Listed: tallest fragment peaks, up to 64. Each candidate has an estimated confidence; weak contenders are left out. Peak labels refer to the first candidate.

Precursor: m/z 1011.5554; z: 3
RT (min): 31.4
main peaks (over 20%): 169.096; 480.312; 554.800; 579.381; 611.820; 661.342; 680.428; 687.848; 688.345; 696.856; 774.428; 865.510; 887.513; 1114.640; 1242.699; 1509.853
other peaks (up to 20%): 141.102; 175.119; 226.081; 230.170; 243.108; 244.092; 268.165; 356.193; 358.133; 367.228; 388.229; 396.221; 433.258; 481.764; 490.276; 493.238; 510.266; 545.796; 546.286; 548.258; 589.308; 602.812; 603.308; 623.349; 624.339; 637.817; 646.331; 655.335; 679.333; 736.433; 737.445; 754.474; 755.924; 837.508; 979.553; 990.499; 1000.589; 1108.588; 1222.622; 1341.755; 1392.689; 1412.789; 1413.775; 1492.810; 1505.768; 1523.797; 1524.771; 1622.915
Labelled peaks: y1 = 175.119, y3 = 388.229, y4 = 548.258, y5 = 661.342, y6 = 774.428, y7 = 887.513, y8 = 1000.589, y9 = 1114.640, y10 = 1242.699, y11 = 1341.755, y12 = 1412.789, y13 = 1509.853, y14 = 1622.915, b1 = 367.228, b2 = 480.312, b3 = 579.381, b4 = 680.428, b5 = 737.445, b6 = 865.510, b6++ = 433.258, b7 = 979.553, b7++ = 490.276, b8 = 1108.588, b8++ = 554.800, b9 = 1222.622, b9++ = 611.820, b10++ = 655.335, b12 = 1523.797, y13-NH3 = 1492.810, b7-NH3++ = 481.764, b8-H2O++ = 545.796, b8-NH3++ = 546.286, b9-H2O++ = 602.812, b9-NH3++ = 603.308, b10-H2O++ = 646.331, b11-H2O = 1392.689, b11-H2O++ = 696.856, b12-H2O = 1505.768, a6 = 837.508, internal PA-CO = 141.102, internal PA = 169.096, internal NE-H2O = 226.081, internal QN = 243.108, internal NE = 244.092, internal PAV = 268.165, internal QNL = 356.193, internal NEN = 358.133, internal PAVQ = 396.221, internal PAVQN = 510.266, internal PAVQNL = 623.349, intact tag = 230.170
First choice: (+229.16)-HLVTGQNENSTLPAVQNLLILC(+57.02)NVR (0.99)
Mods: a TMT 6/10/11-plex tag on the N-terminus and carbamidomethylation on C22
Theoretical neutral mass: 3031.6440 Da
Precursor error: +0.1 ppm
Matched intensity: 88%
Backbone bonds with an ion: 23 of 24
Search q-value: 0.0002
Protein: Glutamine amidotransferase-like class 1 domain-containing protein 1 (PDDC1, A0A8V0ZLV0)
Observed mass: 3031.644 Da

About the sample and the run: The material is from Gallus gallus. Sample conditions: strain: specific-pathogen-free chicken; material: bursa of Fabricius; fraction: 5. Cleaved with trypsin. MS instrument: Q Exactive Plus | fragmentation: HCD.